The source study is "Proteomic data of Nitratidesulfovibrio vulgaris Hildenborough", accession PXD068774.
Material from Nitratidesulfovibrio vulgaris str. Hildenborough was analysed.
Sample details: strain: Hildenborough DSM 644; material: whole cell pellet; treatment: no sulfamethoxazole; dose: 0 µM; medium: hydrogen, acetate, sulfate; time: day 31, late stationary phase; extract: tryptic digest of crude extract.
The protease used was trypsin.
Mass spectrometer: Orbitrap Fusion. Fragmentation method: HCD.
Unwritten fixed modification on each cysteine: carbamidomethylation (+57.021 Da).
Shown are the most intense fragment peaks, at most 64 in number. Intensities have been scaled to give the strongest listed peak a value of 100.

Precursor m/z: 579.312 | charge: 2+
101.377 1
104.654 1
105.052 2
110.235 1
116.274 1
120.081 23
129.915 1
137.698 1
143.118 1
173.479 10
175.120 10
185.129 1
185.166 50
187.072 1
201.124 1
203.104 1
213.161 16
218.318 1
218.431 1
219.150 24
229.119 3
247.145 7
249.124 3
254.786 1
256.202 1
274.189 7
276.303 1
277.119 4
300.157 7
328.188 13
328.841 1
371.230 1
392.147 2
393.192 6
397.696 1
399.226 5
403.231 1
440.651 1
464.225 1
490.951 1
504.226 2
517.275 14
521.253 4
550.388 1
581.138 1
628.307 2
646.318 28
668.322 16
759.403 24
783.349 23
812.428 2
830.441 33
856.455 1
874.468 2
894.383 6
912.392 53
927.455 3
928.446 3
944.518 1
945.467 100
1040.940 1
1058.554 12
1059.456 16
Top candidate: VLDALENEVR
Confidence in the match: 0.99
PTMs: none; Molecular formula: C49H84N14O18; Bonds covered: 9 of 9; Protein match: Arginine N-succinyltransferase, beta subunit, putative (DVU_1592, Q72BP2); Observed mass: 1156.609 Da; Order not shown by the fragments: none
Explained peaks: 175.120 y1, 274.189 y2, 403.231 y3, 517.275 y4, 646.318 y5, 759.403 y6, 830.441 y7, 945.467 y8, 1058.554 y9, 213.161 b2, 328.188 b3, 399.226 b4, 628.307 y5-H2O, 812.428 y7-H2O, 927.455 y8-H2O, 928.446 y8-NH3, 185.166 a2, 371.230 a4, 185.129 int AL, 187.072 int DA, 201.124 int LD-CO, 229.119 int LD, 300.157 int LDA